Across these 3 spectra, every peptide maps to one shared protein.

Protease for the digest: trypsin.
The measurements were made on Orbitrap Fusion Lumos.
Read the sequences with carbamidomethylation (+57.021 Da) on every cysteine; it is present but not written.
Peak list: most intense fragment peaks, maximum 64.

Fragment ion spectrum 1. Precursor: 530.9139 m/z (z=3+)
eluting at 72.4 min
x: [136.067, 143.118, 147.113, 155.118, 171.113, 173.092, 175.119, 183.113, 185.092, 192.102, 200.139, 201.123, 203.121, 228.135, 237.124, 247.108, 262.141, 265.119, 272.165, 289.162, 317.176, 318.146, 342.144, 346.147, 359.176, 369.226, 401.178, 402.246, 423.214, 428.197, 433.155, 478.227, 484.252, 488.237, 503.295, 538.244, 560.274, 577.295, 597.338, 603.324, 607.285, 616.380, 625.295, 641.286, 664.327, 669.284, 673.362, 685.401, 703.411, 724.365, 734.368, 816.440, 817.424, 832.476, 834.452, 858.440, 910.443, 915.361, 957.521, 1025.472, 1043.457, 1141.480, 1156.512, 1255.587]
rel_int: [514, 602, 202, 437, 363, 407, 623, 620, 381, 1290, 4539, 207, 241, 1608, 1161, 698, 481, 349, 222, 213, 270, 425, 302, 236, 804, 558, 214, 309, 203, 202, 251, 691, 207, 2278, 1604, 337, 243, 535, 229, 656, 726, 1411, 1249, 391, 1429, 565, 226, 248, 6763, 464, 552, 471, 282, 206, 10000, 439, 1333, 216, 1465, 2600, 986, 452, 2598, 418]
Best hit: YTAVMDWVHPEDK - very strong
Peak assignments: y1 +K = 147.113; y2 +D = 262.141; y4 +PE = 488.237; y5 +H = 625.295; y6 +V = 724.365; y7 +W = 910.443; y8 +D = 1025.472; y9 +M = 1156.512; y10 +V = 1255.587; b2 +YT = 265.119; y5-H2O = 607.285; b2-H2O = 247.108; b3-H2O = 318.146; a2 = 237.124; internal VMD = 346.147; internal WVH = 423.214; internal MDW = 433.155; internal DWVH = 538.244
Looks chimeric with: NLMSITLNR (2+), giving y1 = 175.119; b2 = 228.135; y2 = 289.162; b3 = 359.176; y3 = 402.246; y4 = 503.295; y5 = 616.380; y6 = 703.411; y7 = 834.452

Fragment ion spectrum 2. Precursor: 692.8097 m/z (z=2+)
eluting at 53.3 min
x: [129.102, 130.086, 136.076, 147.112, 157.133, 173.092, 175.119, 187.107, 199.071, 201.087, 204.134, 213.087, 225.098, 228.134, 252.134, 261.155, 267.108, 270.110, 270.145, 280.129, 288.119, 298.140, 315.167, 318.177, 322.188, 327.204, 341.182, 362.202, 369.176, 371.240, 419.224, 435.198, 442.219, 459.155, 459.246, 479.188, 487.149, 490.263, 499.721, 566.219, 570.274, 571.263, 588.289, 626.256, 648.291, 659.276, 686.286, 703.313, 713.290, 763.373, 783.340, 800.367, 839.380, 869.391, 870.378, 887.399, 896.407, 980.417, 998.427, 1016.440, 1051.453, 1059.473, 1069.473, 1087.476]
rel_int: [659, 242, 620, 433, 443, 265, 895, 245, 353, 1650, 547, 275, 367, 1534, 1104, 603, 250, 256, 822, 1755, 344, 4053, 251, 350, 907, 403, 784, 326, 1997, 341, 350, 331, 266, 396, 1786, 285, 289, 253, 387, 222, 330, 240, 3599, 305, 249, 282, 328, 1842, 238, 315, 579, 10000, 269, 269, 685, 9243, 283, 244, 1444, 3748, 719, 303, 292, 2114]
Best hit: (pyro)-QSVAESPDEHFR - very strong
Peak assignments: y1 +R = 175.119; y2 +F = 322.188; y3 +H = 459.246; y4 +E = 588.289; y5 +D = 703.313; y6 +P = 800.367; y7 +S = 887.399; y8 +E = 1016.440; y9 +A = 1087.476; b2 +(pyro)-QS = 199.071; b3 +V = 298.140; b4 +A = 369.176; y3-NH3 = 442.219; y4-H2O = 570.274; y4-NH3 = 571.263; y5-NH3 = 686.286; y6-NH3 = 783.340; y7-H2O = 869.391; y7-NH3 = 870.378; y7-H2O^2 = 435.198; y8-H2O = 998.427; y8-H2O^2 = 499.721; y9-H2O = 1069.473; b3-H2O = 280.129; a3 = 270.145; a4 = 341.182; internal AE-CO = 173.092; internal SV = 187.107; internal AE = 201.087; internal PD = 213.087; internal EH = 267.108; internal AES-H2O = 270.110; internal AES = 288.119; internal PDEH = 479.188; internal PDEHF = 626.256

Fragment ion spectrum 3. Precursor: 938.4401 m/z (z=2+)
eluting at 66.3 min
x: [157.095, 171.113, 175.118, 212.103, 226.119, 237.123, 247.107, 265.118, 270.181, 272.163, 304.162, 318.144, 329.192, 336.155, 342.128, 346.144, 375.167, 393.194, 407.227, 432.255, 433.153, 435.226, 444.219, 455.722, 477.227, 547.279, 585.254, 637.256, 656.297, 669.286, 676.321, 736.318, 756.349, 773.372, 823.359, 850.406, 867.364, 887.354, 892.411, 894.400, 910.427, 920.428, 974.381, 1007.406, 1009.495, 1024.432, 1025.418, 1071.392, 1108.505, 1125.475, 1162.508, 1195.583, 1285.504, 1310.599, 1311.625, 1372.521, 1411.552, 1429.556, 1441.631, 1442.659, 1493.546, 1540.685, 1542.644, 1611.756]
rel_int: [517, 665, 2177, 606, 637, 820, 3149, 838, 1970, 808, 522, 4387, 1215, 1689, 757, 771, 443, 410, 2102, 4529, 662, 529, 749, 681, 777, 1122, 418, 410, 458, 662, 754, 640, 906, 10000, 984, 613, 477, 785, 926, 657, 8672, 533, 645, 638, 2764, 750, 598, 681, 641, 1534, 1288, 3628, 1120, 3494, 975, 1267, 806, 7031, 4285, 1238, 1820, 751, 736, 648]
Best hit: YTAVMDWVHPEDKER - very strong
Peak assignments: y1 +R = 175.118; y2 +E = 304.162; y3 +K = 432.255; y4 +D = 547.279; y5 +E = 676.321; y6 +P = 773.372; y7 +H = 910.427; y7^2 = 455.722; y8 +V = 1009.495; y9 +W = 1195.583; y10 +D = 1310.599; y11 +M = 1441.631; y13 +AV = 1611.756; b2 +YT = 265.118; b3 +A = 336.155; b4 +V = 435.226; b7 +MDW = 867.364; y6-NH3 = 756.349; y7-H2O = 892.411; b2-H2O = 247.107; b3-H2O = 318.144; b11-H2O^2 = 656.297; a2 = 237.123; a4 = 407.227; internal AV = 171.113; internal PED = 342.128; internal VMD = 346.144; internal MDW = 433.153

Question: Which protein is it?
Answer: DM10 domain-containing protein (g.18644, A0A1B6FPJ2, Cuerna arida).

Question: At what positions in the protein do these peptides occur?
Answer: QSVAESPDEHFR (100-111), YTAVMDWVHPEDK (417-429), YTAVMDWVHPEDKER (417-431).

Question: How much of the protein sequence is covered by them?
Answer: Of 445 residues, they cover 27 (6%).